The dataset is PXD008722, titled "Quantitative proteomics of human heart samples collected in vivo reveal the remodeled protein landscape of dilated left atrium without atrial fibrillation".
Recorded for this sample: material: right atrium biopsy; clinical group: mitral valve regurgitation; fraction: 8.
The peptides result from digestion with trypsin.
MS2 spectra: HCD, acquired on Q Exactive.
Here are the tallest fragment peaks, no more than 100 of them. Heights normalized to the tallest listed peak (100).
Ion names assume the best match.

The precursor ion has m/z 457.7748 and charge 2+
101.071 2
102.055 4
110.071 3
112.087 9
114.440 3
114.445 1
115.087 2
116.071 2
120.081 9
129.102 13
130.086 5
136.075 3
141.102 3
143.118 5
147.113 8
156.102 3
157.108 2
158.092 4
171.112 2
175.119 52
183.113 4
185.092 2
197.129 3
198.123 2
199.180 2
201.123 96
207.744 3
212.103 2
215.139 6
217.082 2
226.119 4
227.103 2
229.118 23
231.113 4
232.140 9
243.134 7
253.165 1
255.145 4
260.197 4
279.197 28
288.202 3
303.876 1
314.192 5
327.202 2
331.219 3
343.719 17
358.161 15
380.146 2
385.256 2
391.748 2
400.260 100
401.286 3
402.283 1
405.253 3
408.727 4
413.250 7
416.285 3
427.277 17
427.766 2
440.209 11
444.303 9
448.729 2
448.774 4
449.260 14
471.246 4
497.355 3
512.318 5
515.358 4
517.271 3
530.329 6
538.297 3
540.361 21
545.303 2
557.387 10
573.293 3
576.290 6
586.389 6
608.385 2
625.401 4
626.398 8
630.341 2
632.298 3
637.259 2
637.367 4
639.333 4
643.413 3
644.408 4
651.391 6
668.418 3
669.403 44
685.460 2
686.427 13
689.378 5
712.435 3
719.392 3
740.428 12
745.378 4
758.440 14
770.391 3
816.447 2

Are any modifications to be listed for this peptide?
Modifications to report: none.

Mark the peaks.
y1	175.119
y2	331.219
y3	444.303
y4	557.387
y4 2+	279.197
y5	686.427
y5 2+	343.719
y6 2+	400.260
b2	229.118
b3	358.161
b4	471.246
b6	740.428
y1-H2O	157.108
y1-NH3	158.092
y2-NH3	314.192
y3-NH3	427.277
y4-NH3	540.361
y5-H2O	668.418
y5-NH3	669.403
y6-NH3 2+	391.748
a2	201.123
a6	712.435
prec-H2O 2+	448.774
prec-NH3 2+	449.260
internal-IE-CO	215.139
internal-IE	243.134
internal-EILR	512.318
immonium E	102.055
immonium R-NH3	112.087

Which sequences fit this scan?
DIEILRR
How sure: firm, 99%

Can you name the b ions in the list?
b2, b3, b4 and b6.

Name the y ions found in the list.
y1, y2, y3, y4, y5 and y6.